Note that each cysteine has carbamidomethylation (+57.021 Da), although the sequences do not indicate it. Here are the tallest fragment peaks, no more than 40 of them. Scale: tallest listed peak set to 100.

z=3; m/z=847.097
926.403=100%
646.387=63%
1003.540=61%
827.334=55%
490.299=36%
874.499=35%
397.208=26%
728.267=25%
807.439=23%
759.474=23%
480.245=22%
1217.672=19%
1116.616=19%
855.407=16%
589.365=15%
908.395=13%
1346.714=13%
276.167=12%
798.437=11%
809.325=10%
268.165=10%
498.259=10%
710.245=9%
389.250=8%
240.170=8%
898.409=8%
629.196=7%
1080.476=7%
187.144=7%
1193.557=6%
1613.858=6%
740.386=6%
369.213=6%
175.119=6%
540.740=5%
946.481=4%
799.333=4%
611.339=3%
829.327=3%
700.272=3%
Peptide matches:
#1 ECHSDVVVPGIETLEDLGVTLTR (confidence 99%)
Theoretical neutral mass: 2538.2636 Da
Backbone bonds with an ion: 17 of 22
Taxon: Nezara viridula
Stretches of unproven order: E1-D5, P9-G10
Explained peaks:
y1 175.119
y2 276.167
y3 389.250
y4 490.299
y5 589.365
y6 646.387
y7 759.474
y8 874.499
y9 1003.540
y10 1116.616
y11 1217.672
y12 1346.714
y15 1613.858
y15++ 807.439
b5 629.196
b6 728.267
b7 827.334
b8 926.403
b10 1080.476
b10++ 540.740
b11 1193.557
y15-H2O++ 798.437
b7-H2O 809.325
b8-H2O 908.395
a6 700.272
a8 898.409
int(PGI) 268.165
int(PGIE) 397.208
int(PGIET) 498.259
int(PGIETL) 611.339

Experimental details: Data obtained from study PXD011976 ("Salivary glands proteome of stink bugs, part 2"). The sample was sourced from Nezara viridula. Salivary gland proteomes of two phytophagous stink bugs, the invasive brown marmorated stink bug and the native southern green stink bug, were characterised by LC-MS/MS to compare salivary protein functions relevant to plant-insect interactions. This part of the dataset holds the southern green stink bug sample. The sample: material: salivary glands; sex and stage: mature female; extract: soluble protein extract, trypsin digest. Proteins were subjected to digestion with trypsin. Spectrometer: Q Exactive Plus.